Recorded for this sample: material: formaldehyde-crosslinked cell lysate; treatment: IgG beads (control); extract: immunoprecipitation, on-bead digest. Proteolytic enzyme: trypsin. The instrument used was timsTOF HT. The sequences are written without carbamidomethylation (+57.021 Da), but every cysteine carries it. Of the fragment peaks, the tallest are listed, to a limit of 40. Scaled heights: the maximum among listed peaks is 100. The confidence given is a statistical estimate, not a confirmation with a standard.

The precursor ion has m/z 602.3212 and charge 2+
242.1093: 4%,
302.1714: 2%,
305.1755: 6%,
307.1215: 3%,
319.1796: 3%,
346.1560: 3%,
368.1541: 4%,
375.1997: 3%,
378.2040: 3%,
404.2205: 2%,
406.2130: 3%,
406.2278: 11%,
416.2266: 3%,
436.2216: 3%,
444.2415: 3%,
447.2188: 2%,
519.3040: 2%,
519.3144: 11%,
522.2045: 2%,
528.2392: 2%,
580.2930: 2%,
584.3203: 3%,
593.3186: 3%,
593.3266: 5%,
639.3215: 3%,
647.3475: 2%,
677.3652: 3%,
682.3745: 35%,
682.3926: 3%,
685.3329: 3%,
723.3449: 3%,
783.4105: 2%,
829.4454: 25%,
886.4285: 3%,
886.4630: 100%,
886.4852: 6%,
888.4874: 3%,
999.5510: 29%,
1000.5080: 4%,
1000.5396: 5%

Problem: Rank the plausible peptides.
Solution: GFLGFYLTSAK
Confidence: 0.99

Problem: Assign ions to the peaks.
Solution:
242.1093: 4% [unassigned],
302.1714: 2% [int(LTS)],
305.1755: 6% [unassigned],
307.1215: 3% [unassigned],
319.1796: 3% [unassigned],
346.1560: 3% [unassigned],
368.1541: 4% [unassigned],
375.1997: 3% [b(4)],
378.2040: 3% [int(YLT)],
404.2205: 2% [unassigned],
406.2130: 3% [unassigned],
406.2278: 11% [y(4)],
416.2266: 3% [unassigned],
436.2216: 3% [unassigned],
444.2415: 3% [unassigned],
447.2188: 2% [unassigned],
519.3040: 2% [unassigned],
519.3144: 11% [y(5)],
522.2045: 2% [unassigned],
528.2392: 2% [unassigned],
580.2930: 2% [unassigned],
584.3203: 3% [unassigned],
593.3186: 3% [parent-H2O²⁺],
593.3266: 5% [unassigned],
639.3215: 3% [unassigned],
647.3475: 2% [unassigned],
677.3652: 3% [unassigned],
682.3745: 35% [y(6)],
682.3926: 3% [unassigned],
685.3329: 3% [b(6)],
723.3449: 3% [unassigned],
783.4105: 2% [unassigned],
829.4454: 25% [y(7)],
886.4285: 3% [unassigned],
886.4630: 100% [y(8)],
886.4852: 6% [unassigned],
888.4874: 3% [unassigned],
999.5510: 29% [y(9)],
1000.5080: 4% [unassigned],
1000.5396: 5% [unassigned]

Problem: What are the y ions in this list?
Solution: y4, y5, y6, y7, y8 and y9.

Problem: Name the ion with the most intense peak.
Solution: The peak at m/z 886.4630 belongs to y(8), i.e. the last 8 residues (GFYLTSAK), charge 1+.

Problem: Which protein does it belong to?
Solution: GTP-binding protein (NEF87_005026, A0ABY6HZJ3), residues 149 to 159.